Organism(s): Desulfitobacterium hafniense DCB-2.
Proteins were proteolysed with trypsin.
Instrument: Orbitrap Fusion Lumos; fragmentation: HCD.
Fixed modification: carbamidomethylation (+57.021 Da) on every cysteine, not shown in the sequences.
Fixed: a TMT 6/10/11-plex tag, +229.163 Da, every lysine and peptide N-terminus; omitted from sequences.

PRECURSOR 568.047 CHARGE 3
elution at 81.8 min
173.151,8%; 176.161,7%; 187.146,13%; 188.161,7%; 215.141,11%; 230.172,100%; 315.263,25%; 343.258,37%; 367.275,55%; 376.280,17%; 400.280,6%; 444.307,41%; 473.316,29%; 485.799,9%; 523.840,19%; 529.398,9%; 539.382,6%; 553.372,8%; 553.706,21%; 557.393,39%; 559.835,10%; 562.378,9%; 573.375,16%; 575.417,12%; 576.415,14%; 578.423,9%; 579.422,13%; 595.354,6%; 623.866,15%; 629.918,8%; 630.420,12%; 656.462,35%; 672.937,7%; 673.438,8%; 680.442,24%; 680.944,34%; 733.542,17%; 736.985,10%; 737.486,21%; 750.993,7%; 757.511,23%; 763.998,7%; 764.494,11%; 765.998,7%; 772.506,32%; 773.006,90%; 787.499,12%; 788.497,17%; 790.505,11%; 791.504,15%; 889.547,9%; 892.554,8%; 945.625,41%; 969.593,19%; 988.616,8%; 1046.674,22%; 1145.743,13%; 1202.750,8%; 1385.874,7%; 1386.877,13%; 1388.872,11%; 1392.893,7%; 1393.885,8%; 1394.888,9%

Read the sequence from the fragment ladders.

For precursor m/z 568.047 and charge 3+: neutral mass 1701.119 Da.

y series read C-terminus first; origin at water plus a proton (19.018):
y1 376.280: +357.262 = K(+229.16)
y2 733.542: +357.262 = K(+229.16)
y4 945.625: +212.083 = perhaps D + P (order unknown)
y5 1046.674: +101.049 = T
y6 1145.743: +99.069 = V
Delta (MH+ - last y): 556.38 = a gap of unknown composition

The b ladder begins at 1.007 (a proton) and is read from the N-terminus:
b1 343.258: +342.251 = L/I with the terminal +229.16
b2 444.307: +101.049 = T
b3 557.393: +113.086 = L/I
b4 656.462: +99.069 = V
b5 757.511: +101.049 = T
b7 969.593: +212.082 = perhaps D + P (order unknown)
Gap between the last b ion and the whole peptide (MH+, less water): 714.52 = maybe K(+229.16) + K(+229.16)

Partial sequence: LTLVT<212.082>KK. Read L as L or I.

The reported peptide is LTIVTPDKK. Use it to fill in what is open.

Gap 212.082 -> PD (212.080)
Peptide mass: 1701.101 Da (calculated).

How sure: 0.99
What each peak is: {"230.172": "cleaved tag", "367.275": "y2^2+", "945.625": "y4", "444.307": "b2", "557.393": "b3", "343.258": "b1", "656.462": "b4", "680.944": "y8^2+ M+1", "473.316": "y4^2+", "315.263": "a1", "680.442": "y8^2+", "757.511": "b5", "1046.674": "y5", "969.593": "b7", "523.840": "y5^2+", "376.280": "y1", "733.542": "y2", "573.375": "y6^2+", "1145.743": "y6", "187.146": "TI-28 internal", "630.420": "y7^2+ M+1", "215.141": "TI internal", "529.398": "a3", "629.918": "y7^2+", "539.382": "b3-18"}